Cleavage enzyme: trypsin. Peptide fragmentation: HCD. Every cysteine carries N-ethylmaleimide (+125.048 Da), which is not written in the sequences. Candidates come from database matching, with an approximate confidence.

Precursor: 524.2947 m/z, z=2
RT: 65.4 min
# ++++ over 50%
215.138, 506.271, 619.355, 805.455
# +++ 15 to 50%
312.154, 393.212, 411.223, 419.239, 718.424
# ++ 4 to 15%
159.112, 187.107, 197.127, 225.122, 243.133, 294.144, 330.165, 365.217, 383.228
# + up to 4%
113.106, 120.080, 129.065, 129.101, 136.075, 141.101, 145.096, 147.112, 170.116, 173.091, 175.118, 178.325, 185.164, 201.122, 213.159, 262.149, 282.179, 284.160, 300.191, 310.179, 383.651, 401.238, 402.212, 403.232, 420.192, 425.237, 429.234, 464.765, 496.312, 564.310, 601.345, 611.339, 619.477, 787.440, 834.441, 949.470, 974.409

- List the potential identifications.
  EISVISPFR (confident, 99%)

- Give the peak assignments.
  805.455 = y7 | 619.355 = y5 | 506.271 = y4 | 215.138 = a2 | 411.223 = b4-H2O | 312.154 = b3-H2O | 718.424 = y6 | 419.239 = y3 | 243.133 = b2 | 159.112 = int SV-CO | 225.122 = b2-H2O | 187.107 = int SV | 330.165 = b3 | 429.234 = b4 | 185.164 = int VI-CO | 175.118 = y1 | 310.179 = y5++ | 201.122 = int IS | 402.212 = y3-NH3 | 401.238 = a4 | 611.339 = b6-H2O | 300.191 = int ISV | 213.159 = int VI | 120.080 = immonium F | 601.345 = y5-H2O | 282.179 = int ISV-H2O | 403.232 = y7++ | 787.440 = y7-H2O

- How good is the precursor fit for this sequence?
  The m/z should be 524.2953 in theory, so the error is -1.1 ppm.